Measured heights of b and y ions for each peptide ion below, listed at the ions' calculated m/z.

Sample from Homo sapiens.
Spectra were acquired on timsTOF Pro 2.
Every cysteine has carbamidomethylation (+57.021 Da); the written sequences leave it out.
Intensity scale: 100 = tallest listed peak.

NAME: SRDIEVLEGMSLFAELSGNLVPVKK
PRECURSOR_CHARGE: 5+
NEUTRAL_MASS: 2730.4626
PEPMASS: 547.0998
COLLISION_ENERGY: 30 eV
m/z,Intensität [%],Zuordnung
359.167,63,b3+
471.329,100,y4+
601.294,83,b5+
609.295,95,b11++
700.362,49,b6+
END

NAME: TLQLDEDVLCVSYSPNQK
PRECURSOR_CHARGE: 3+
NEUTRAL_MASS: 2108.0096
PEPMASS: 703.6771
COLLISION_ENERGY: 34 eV
m/z,Intensität [%],Zuordnung
389.214,64,y3+
486.267,97,y4+
573.299,71,y5+
736.362,62,y6+
815.378,41,b7+
823.394,100,y7+
914.447,87,b8+
922.463,55,y8+
1082.494,42,y9+
END

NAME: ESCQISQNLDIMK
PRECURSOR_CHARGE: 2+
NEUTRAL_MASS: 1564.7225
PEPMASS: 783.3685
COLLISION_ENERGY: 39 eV
m/z,Intensität [%],Zuordnung
278.153,35,y2+
377.113,57,b3+
391.237,12,y3+
505.171,39,b4+
506.264,58,y4+
618.255,48,b5+
619.348,41,y5+
705.287,54,b6+
733.391,100,y6+
861.450,51,y7+
948.482,84,y8+
1061.566,36,y9+
1189.625,27,y10+
1419.624,22,b12+
END

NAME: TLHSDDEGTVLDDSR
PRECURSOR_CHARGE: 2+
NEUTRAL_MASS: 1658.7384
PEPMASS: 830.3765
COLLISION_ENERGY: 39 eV
m/z,Intensität [%],Zuordnung
352.198,93,b3+
554.257,5,b5+
605.289,57,y5+
798.326,100,b7+
862.427,21,y8+
956.396,47,b9+
1106.496,58,y10+
1221.523,47,y11+
1308.555,32,y12+
1445.614,73,y13+
END

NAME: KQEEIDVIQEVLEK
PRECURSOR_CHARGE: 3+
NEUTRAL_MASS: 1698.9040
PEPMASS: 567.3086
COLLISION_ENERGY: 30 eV
m/z,Intensität [%],Zuordnung
372.182,100,b6++
373.208,42,y6++
386.203,25,b3+
389.239,21,y3+
488.308,24,y4+
515.246,53,b4+
542.288,14,b9++
617.350,30,y5+
628.330,26,b5+
743.357,36,b6+
745.409,45,y6+
842.425,14,b7+
858.493,8,y7+
955.509,10,b8+
957.562,15,y8+
END

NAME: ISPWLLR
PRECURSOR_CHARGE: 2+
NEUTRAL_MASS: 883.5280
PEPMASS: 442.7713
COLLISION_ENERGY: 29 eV
m/z,Intensität [%],Zuordnung
288.203,14,y2+
401.287,58,y3+
484.255,26,b4+
587.366,48,y4+
684.419,100,y5+
771.451,25,y6+
END

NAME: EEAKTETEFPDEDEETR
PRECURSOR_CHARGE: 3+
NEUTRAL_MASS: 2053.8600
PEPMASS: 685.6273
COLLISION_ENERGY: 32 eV
m/z,Intensität [%],Zuordnung
276.167,25,y2+
405.209,34,y3+
495.704,100,y8++
533.240,46,b9++
534.252,43,y4+
559.272,34,b5+
569.238,30,y9++
639.280,31,b11++
649.279,32,y5+
688.315,47,b6+
778.321,2,y6+
789.362,16,b7+
893.348,64,y7+
898.895,31,y15++
918.405,74,b8+
990.401,62,y8+
1065.474,29,b9+
1137.469,27,y9+
END

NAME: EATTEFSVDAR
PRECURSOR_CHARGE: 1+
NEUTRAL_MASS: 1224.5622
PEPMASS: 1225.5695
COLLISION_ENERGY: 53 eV
m/z,Intensität [%],Zuordnung
246.156,93,y2+
403.182,100,b4+
547.283,73,y5+
679.293,71,b6+
694.352,63,y6+
924.442,100,y8+
END

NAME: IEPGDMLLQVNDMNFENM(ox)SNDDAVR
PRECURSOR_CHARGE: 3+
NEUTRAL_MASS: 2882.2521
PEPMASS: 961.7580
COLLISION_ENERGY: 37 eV
m/z,Intensität [%],Zuordnung
243.134,62,b2+
274.187,34,y2+
460.251,54,y4+
462.198,53,y8++
519.219,55,y9++
575.278,10,y5+
583.741,72,y10++
643.276,63,b6+
657.275,94,y11++
689.321,32,y6+
714.296,59,y12++
756.360,53,b7+
776.353,48,y7+
779.817,81,y13++
837.330,34,y14++
869.444,77,b8+
894.352,100,y15++
923.389,62,y8+
943.886,54,y16++
997.502,36,b9+
1007.915,58,y17++
1037.432,43,y9+
1064.457,56,y18++
1096.571,34,b10+
1120.999,63,y19++
1166.474,21,y10+
1210.614,25,b11+
1325.641,29,b12+
1427.586,71,y12+
END

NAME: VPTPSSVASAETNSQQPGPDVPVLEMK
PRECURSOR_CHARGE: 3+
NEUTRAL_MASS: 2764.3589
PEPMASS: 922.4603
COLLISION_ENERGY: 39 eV
m/z,Intensität [%],Zuordnung
482.261,69,b5+
514.278,77,y9++
591.315,100,y11++
716.401,62,y6+
739.398,92,b8+
819.911,70,y15++
826.430,56,b9+
897.468,33,b10+
1026.510,52,b11+
1181.623,40,y11+
1328.633,66,b14+
1456.691,25,b15+
END

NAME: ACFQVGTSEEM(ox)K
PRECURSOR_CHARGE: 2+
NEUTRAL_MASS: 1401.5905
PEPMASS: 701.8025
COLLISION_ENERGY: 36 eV
m/z,Intensität [%],Zuordnung
232.075,64,b2+
294.148,46,y2+
379.143,45,b3+
507.202,43,b4+
552.233,37,y4+
606.270,63,b5+
639.265,72,y5+
663.292,52,b6+
740.313,37,y6+
764.340,30,b7+
797.335,100,y7+
896.403,43,y8+
1024.462,32,y9+
1171.530,48,y10+
1256.492,19,b11+
END

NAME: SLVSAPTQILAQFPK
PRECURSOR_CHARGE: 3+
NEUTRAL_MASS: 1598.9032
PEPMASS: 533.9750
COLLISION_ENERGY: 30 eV
m/z,Intensität [%],Zuordnung
244.166,100,y2+
519.293,68,y4+
571.832,79,y10++
590.330,66,y5+
607.351,60,y11++
703.414,60,y6+
816.498,51,y7+
944.556,39,y8+
1142.657,30,y10+
END

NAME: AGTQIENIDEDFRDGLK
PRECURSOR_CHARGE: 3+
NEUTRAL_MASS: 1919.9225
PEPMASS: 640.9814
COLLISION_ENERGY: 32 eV
m/z,Intensität [%],Zuordnung
230.114,49,b3+
260.197,52,y2+
317.218,71,y3+
358.172,41,b4+
368.211,58,y6++
471.256,66,b5+
547.759,63,y9++
588.346,32,y5+
600.299,51,b6+
604.301,24,y10++
661.323,84,y11++
725.844,100,y12++
735.415,33,y6+
782.386,50,y13++
827.426,34,b8+
846.415,42,y14++
850.442,34,y7+
896.939,55,y15++
979.484,32,y8+
1094.511,40,y9+
END